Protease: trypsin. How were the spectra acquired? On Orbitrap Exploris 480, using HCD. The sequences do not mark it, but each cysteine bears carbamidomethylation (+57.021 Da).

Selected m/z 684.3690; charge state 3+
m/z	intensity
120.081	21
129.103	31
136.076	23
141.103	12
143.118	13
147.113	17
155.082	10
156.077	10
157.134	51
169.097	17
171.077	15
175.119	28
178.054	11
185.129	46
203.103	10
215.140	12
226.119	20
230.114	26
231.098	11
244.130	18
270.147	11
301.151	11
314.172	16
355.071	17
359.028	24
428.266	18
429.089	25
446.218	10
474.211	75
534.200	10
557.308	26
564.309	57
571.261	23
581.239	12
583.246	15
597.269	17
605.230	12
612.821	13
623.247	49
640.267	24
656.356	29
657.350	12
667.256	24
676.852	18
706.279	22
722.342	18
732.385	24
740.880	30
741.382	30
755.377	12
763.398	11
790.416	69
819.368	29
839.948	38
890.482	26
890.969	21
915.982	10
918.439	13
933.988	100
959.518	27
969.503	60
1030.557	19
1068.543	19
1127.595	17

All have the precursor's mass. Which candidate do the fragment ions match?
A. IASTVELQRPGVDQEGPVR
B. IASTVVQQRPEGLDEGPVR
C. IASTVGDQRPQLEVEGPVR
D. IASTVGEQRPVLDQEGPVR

Answer B: IASTVVQQRPEGLDEGPVR. Matched b and y ion counts: 9 for A, 13 for B, 9 for C and 9 for D.

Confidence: near certain
Peak identities: 933.99 -> y17++, 790.42 -> y14++, 969.50 -> y18++, 157.13 -> a2+, 185.13 -> b2+, 839.95 -> y15++, 741.38 -> y13++ iso1, 740.88 -> y13++, 175.12 -> y1+, 557.31 -> y5+, 890.48 -> y16++, 1068.54 -> y10+, 428.27 -> y4+, 676.85 -> y12++, 612.82 -> y11++